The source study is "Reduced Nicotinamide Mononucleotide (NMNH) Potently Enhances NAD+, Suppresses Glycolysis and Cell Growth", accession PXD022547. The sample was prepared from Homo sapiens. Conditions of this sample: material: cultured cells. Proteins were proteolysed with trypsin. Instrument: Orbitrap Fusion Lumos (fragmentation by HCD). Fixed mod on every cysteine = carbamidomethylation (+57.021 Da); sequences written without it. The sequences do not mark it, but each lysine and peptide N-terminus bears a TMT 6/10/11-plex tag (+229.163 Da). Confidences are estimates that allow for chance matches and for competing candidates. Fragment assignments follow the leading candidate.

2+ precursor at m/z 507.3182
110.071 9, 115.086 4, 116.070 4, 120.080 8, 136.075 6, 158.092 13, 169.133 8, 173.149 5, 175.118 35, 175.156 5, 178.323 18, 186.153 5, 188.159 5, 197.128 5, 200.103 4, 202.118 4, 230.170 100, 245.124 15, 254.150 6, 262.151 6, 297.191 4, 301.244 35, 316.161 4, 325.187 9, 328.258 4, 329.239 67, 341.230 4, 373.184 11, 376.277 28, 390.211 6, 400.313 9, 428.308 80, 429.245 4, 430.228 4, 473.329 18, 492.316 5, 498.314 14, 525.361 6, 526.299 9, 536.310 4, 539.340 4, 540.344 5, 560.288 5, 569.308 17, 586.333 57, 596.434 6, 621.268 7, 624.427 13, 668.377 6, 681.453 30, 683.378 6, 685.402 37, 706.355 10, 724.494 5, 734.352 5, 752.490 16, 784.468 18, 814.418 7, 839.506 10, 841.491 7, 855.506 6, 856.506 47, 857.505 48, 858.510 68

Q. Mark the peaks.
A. 175.118 is y(1) +R, 262.151 is y(2) +S, 390.211 is y(4) +GA, 586.333 is y(6) +PV, 685.402 is y(7) +V, 329.239 is b(1) +V, 428.308 is b(2) +V, 525.361 is b(3) +P, 624.427 is b(4) +V, 681.453 is b(5) +G, 752.490 is b(6) +A, 158.092 is y(1)-NH3, 245.124 is y(2)-NH3, 316.161 is y(3)-NH3, 373.184 is y(4)-NH3, 569.308 is y(6)-NH3, 668.377 is y(7)-NH3, 301.244 is a(1), 400.313 is a(2), 596.434 is a(4), 724.494 is a(6), 498.314 is precursor-H2O²⁺, 169.133 is int. VP-CO, 197.128 is int. VP, 254.150 is int. PVG, 325.187 is int. PVGA, 230.170 is whole tag

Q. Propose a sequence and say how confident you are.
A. VVPVGASR (99%)

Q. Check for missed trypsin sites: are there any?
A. No missed cleavages.